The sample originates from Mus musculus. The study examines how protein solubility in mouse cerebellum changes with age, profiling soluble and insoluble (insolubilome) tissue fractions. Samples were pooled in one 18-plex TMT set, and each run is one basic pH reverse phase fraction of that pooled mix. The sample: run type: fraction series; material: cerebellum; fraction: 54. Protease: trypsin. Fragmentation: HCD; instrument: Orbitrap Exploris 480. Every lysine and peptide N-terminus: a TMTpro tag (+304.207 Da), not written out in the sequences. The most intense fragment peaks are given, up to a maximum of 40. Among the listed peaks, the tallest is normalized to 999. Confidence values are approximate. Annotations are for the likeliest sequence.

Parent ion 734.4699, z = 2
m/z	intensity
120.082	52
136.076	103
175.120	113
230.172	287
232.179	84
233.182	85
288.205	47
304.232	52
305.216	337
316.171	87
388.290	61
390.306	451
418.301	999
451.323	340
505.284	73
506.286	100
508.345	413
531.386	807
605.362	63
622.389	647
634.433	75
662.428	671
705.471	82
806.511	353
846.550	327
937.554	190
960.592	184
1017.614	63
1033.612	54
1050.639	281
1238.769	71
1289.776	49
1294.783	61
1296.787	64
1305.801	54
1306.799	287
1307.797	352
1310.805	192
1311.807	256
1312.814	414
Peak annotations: 451.323 -> y1 +K, 508.345 -> y2 +G, 622.389 -> y3 +N, 806.511 -> y5 +AI, 937.554 -> y6 +M, 1050.639 -> y7 +L, 418.301 -> b1 +I, 531.386 -> b2 +L, 662.428 -> b3 +M, 846.550 -> b5 +AI, 960.592 -> b6 +N, 1017.614 -> b7 +G, 605.362 -> y3-NH3, 1033.612 -> y7-NH3, 390.306 -> a1, 634.433 -> a3, 316.171 -> internal LMA, 305.216 -> intact tag
Rank 1: ILMAINGK
Confidence in the match: 0.99
Elemental formula: C54[13C]14H120N12[15N]4O16S
Mass error: +7.7 ppm
Intensity explained: 68%
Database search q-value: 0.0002
Protein match: Membrane-associated progesterone receptor component 1 (Pgrmc1, O55022)
Taxon: Mus musculus